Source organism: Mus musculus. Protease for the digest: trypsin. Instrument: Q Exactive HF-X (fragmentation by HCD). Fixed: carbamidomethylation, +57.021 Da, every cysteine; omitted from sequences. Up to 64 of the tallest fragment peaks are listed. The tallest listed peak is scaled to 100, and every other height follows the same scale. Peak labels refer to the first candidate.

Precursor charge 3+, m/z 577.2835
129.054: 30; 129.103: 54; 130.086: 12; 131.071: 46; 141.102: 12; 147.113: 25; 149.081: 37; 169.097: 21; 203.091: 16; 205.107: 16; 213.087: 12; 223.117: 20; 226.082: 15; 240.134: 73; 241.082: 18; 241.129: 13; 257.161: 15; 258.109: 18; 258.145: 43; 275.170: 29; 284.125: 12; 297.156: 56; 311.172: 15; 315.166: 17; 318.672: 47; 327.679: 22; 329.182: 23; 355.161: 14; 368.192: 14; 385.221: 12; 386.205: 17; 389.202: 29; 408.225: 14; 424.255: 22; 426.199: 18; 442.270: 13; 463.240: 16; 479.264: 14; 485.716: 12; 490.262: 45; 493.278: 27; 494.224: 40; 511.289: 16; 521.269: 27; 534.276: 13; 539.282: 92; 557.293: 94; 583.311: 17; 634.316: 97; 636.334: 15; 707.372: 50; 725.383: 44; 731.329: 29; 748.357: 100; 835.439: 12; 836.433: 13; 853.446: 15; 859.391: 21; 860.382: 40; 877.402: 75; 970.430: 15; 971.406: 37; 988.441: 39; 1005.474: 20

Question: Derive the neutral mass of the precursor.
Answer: 1728.829 Da [(m/z − 1.00728) × 3].

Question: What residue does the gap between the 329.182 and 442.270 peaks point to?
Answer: The match is leucine or isoleucine (L/I): gap 113.088, residue mass 113.084.

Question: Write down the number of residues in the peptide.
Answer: Residues: 16.

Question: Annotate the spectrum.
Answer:
* 147.11 = y1
* 275.17 = y2
* 490.26 = y4
* 634.32 = y6
* 748.36 = y7
* 877.40 = y8
* 258.15 = b2
* 329.18 = b3
* 442.27 = b4
* 557.29 = b5
* 327.68 = b6++
* 725.38 = b7
* 853.45 = b8
* 129.10 = y1-H2O
* 130.09 = y1-NH3
* 257.16 = y2-H2O
* 385.22 = y3-H2O
* 386.21 = y3-NH3
* 731.33 = y7-NH3
* 859.39 = y8-H2O
* 860.38 = y8-NH3
* 988.44 = y9-NH3
* 494.22 = y9-H2O++
* 240.13 = b2-H2O
* 311.17 = b3-H2O
* 424.26 = b4-H2O
* 539.28 = b5-H2O
* 636.33 = b6-H2O
* 318.67 = b6-H2O++
* 707.37 = b7-H2O
* 835.44 = b8-H2O
* 141.10 = internal PA-CO
* 169.10 = internal PA
* 213.09 = internal DP
* 258.11 = internal QE
* 284.13 = internal DPA
* 297.16 = internal PAQ
* 426.20 = internal PAQE

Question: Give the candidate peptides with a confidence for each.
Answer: EKALDPAQENGSSQQK
Match confidence: almost certain

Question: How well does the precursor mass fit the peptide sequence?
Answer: The theoretical value, m/z 577.2832, yields a relative error of +0.5 ppm.

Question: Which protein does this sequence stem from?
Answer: Endoribonuclease Dicer (Dicer1, Q8R418), residues 1596 to 1611.

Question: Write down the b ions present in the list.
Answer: b2, b3, b4, b5, b6, b7 and b8.

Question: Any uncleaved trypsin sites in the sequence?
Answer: Total missed: 1 (after K2).